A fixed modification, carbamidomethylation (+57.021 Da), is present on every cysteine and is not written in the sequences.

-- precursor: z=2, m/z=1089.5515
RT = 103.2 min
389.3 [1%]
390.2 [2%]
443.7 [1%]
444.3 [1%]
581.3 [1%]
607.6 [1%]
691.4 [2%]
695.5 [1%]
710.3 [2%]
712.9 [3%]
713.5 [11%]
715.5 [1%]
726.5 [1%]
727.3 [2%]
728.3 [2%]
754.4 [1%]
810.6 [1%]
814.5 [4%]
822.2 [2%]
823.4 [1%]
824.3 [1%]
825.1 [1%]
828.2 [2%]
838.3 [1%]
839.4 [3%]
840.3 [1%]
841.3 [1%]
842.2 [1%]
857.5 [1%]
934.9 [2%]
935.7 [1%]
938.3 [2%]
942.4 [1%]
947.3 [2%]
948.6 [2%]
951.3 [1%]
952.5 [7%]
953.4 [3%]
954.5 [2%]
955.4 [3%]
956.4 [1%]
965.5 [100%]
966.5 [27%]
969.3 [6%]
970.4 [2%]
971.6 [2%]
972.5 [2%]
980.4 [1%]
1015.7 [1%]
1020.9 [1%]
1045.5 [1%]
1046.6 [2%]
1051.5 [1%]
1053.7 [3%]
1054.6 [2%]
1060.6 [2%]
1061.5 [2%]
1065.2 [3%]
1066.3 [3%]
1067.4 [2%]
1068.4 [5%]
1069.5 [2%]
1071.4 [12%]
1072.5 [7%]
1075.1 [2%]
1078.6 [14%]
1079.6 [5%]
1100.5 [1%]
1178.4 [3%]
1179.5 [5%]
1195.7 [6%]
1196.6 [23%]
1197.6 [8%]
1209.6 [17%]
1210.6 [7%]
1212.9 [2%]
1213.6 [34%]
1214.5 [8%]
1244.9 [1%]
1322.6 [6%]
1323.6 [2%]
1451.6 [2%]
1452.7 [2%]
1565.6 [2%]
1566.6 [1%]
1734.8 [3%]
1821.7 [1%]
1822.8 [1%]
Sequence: LQNEQNEIMIPNFYSPLK
Confidence: confident, 99%
Modifications: none
Elemental formula: C98H152N24O30S
Mass error: +2.6 ppm
Share of listed intensity explained: 69%
Cleavages seen: 7 of 17
From protein: Probable di- and tripeptidase DUG2 (DUG2, P38149)
Location: 670-687
Taxon: Saccharomyces cerevisiae
Precursor neutral mass: 2177.088 Da
Order not fixed by the main ion series: L1-Q5, P11-Y14, S15-K18
Peaks accounted for: a7 = 828.2 | b7-NH3 = 839.4 | b7-NH3 M+1 = 840.3 | b8-NH3 = 952.5 | b8-NH3 M+1 = 953.4 | y8 = 965.5 | y8 M+1 = 966.5 | b8 = 969.3 | b8 M+1 = 970.4 | y9-H2O = 1060.6 | y9 = 1078.6 | y9 M+1 = 1079.6 | b10-H2O = 1195.7 | b10-NH3 = 1196.6 | b10-NH3 M+1 = 1197.6 | y10 = 1209.6 | y10 M+1 = 1210.6 | b10 = 1213.6 | b10 M+1 = 1214.5 | y11 = 1322.6 | y11 M+1 = 1323.6 | y12 = 1451.6 | y12 M+1 = 1452.7 | y13 = 1565.6 | y13 M+1 = 1566.6 | b14 = 1734.8

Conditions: The sample is from Saccharomyces cerevisiae. Conditions of this sample: run type: fraction series; material: mother cells; time: one synchronized cell cycle from virgin G1 cells; fraction: 5. Cleavage enzyme: trypsin. Instrument = LTQ Orbitrap. Low-resolution MS/MS; allow 0.5 m/z on fragment masses.